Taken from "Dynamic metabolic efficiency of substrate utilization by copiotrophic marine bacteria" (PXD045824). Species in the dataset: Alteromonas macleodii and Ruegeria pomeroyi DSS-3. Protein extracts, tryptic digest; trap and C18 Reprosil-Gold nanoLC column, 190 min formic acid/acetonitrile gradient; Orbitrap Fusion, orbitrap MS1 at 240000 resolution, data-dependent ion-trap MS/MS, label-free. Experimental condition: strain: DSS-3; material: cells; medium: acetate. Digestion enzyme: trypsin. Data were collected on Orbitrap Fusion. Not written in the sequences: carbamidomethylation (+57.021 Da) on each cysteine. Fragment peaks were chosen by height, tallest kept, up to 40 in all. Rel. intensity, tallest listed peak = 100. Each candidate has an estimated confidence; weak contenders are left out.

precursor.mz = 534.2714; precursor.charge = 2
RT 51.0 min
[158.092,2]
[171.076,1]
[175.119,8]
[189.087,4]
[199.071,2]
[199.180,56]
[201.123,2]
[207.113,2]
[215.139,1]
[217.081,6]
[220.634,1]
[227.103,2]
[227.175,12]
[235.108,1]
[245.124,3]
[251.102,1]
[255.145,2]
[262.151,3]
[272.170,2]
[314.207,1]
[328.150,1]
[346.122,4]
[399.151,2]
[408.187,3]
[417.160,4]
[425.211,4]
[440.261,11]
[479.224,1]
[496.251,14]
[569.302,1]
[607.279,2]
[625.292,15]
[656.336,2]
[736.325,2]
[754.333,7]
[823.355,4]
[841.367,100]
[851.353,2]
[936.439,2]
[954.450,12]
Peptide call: IISEEAYSR 0.99
Mods: none; Formula: C46H74N12O17; Theoretical neutral mass: 1066.5295 Da; Precursor error: -1.2 ppm; Bonds covered: 8 of 8; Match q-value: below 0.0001; Protein match: Mechanosensitive ion channel family protein (SPO1922, Q5LS48); Organism: Ruegeria pomeroyi
Peak annotations: 158.092 [y1-NH3], 175.119 [y1], 189.087 [internal-SE-CO], 199.071 [internal-SE-H2O], 199.180 [a2], 201.123 [internal-IS], 207.113 [internal-AY-CO], 217.081 [internal-SE], 227.175 [b2], 235.108 [internal-AY], 245.124 [y2-NH3], 251.102 [internal-YS], 262.151 [y2], 314.207 [b3], 346.122 [internal-SEE], 408.187 [y3-NH3], 417.160 [internal-SEEA], 425.211 [y3], 479.224 [y4-NH3], 496.251 [y4], 607.279 [y5-H2O], 625.292 [y5], 736.325 [y6-H2O], 754.333 [y6], 823.355 [y7-H2O], 841.367 [y7], 936.439 [y8-H2O], 954.450 [y8]